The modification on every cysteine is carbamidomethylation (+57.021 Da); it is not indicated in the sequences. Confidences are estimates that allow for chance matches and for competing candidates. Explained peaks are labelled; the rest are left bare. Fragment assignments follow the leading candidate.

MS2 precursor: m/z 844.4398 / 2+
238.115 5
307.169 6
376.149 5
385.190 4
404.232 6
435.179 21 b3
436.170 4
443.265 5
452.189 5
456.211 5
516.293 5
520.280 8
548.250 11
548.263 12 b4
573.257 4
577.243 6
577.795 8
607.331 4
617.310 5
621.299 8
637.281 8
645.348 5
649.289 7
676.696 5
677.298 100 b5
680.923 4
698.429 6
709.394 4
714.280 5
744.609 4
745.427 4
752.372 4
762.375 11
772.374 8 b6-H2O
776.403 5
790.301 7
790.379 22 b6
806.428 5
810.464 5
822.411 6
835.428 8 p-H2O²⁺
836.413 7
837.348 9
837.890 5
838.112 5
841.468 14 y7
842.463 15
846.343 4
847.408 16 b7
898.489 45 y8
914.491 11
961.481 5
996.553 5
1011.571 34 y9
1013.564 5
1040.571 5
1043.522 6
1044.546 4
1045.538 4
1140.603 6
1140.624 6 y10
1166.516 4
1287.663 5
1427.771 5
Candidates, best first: {"(-17.03)-QHWLEIGPLDLVER": "90%"}
PTMs: cyclisation to pyroglutamate on the N-terminus | Elemental formula: C78H118N20O22 | Precursor mass error: -4.7 ppm | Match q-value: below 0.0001

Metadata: Cleavage enzyme: trypsin. The measurements were made on timsTOF Pro.